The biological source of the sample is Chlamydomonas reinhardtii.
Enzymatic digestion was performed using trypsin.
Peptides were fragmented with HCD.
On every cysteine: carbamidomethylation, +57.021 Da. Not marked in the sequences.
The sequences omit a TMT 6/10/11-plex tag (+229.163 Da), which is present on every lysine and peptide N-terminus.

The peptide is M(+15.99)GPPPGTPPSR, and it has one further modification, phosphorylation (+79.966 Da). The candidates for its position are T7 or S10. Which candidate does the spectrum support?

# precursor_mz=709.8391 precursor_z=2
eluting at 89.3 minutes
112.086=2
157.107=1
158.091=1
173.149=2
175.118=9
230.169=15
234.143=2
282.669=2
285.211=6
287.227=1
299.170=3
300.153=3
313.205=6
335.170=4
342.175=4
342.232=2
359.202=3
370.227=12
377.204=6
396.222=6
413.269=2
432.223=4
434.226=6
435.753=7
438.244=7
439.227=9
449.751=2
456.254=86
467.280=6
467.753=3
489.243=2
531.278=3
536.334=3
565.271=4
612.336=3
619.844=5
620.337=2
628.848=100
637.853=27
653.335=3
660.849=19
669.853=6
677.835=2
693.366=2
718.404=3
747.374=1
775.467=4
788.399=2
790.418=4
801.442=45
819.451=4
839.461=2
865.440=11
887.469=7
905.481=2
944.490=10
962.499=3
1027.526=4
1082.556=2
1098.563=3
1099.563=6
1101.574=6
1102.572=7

Looking at y3 at 359.202 and y4 at 456.254, the match is with T7, not with S10. Assigned site T7: M(+15.99)GPPPGT(+79.97)PPSR.

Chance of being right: 0.99
Peak assignments: 112.086 imm R-NH3, 157.107 y1-H2O, 158.091 y1-NH3, 175.118 y1, 230.169 intact tag, 342.175 y3-NH3, 359.202 y3, 370.227 b2-CH4SO, 377.204 b1, 434.226 b2, 438.244 y4-H2O, 439.227 y4-NH3, 456.254 y4, 467.280 b3-CH4SO, 531.278 b3, 660.849 prec-H3PO4 2+, 677.835 prec-CH4SO 2+, 693.366 y7-H3PO4, 718.404 b6-CH4SO, 790.418 y8-H3PO4, 865.440 b7-H3PO4, 887.469 y9-H3PO4, 944.490 y10-H3PO4, 962.499 b8-H3PO4